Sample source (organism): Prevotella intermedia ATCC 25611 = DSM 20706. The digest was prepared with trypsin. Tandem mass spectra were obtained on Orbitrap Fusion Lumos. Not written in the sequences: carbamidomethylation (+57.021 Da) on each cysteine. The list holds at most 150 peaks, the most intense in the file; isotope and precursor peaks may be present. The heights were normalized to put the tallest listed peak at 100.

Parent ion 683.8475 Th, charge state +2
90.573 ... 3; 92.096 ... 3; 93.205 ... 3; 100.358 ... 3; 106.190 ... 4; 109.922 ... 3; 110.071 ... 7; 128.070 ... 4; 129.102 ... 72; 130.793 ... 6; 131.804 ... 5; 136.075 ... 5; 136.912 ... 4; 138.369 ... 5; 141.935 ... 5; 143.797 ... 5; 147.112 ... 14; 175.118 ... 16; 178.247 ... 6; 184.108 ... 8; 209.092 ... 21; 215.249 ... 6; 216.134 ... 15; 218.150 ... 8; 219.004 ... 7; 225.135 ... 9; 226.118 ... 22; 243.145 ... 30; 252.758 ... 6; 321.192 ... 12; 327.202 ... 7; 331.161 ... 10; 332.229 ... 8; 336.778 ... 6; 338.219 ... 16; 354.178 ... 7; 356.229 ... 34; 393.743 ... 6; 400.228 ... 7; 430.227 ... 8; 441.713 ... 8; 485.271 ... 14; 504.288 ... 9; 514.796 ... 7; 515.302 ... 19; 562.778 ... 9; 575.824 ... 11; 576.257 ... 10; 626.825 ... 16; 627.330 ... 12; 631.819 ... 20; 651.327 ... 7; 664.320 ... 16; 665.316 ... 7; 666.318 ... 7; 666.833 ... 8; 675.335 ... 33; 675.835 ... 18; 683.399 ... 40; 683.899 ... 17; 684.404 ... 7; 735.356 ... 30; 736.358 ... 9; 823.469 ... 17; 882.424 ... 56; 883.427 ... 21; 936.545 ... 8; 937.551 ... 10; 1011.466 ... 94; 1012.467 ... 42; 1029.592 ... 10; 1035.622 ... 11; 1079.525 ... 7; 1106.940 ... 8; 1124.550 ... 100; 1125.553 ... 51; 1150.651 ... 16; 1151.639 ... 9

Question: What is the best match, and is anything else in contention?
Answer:
1. NKLEFACSNKR: 99%

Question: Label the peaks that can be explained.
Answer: 175.118 = y1, 225.135 = b2-H2O, 226.118 = b2-NH3, 243.145 = b2, 338.219 = b3-H2O, 356.229 = b3, 400.228 = y3-NH3, 441.713 = y7 2+, 485.271 = b4, 504.288 = y4, 562.778 = y9 2+, 626.825 = y10 2+, 627.330 = y10 2+ isotope, 664.320 = y5, 675.335 = precursor-NH3 2+, 675.835 = precursor-NH3 2+ isotope, 735.356 = y6, 736.358 = y6 isotope, 882.424 = y7, 883.427 = y7 isotope, 1011.466 = y8, 1012.467 = y8 isotope, 1124.550 = y9, 1125.553 = y9 isotope

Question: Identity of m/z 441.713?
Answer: The peak at m/z 441.713 is the ion y7 2+, which here means the last 7 residues (FACSNKR), charge 2+.

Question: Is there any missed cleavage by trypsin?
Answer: 2 left uncut: after K2 and K10.

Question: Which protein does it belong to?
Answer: 23S rRNA (Uracil(1939)-C(5))-methyltransferase RlmD (CUB97_00835, A0A2M8M6V5), residues 132 to 142; the same sequence is also encoded elsewhere (other genes: 12).